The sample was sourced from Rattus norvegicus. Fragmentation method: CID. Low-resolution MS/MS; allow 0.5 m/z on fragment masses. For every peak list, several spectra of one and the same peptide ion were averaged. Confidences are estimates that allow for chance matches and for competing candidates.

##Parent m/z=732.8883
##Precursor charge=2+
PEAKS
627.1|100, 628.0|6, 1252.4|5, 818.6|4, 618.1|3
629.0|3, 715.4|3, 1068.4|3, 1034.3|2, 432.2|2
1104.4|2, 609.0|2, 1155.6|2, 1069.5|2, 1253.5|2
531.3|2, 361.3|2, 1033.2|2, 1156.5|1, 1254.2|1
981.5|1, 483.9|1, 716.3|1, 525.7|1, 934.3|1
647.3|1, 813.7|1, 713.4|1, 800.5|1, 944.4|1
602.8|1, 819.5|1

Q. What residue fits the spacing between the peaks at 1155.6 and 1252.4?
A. For a gap of 96.8, the match is proline (P), with residue mass 97.1.

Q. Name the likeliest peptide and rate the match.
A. LVPSSYSEAVASVR
Probability correct: 99%

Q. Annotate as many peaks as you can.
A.
627.1 y12++
1252.4 y12
1068.4 y10
432.2 y4
1104.4 b11
1155.6 y11
1069.5 y10 isotope
1253.5 y12 isotope
1156.5 y11 isotope

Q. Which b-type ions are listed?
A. b11.

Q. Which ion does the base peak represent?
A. The peak at m/z 627.1 is the ion y12++, which here means the last 12 residues (PSSYSEAVASVR), charge 2+.

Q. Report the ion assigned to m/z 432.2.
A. Ion y4 is the peak at m/z 432.2: the last 4 residues (ASVR), charge 1+.

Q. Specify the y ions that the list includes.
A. y4, y10, y11 and y12.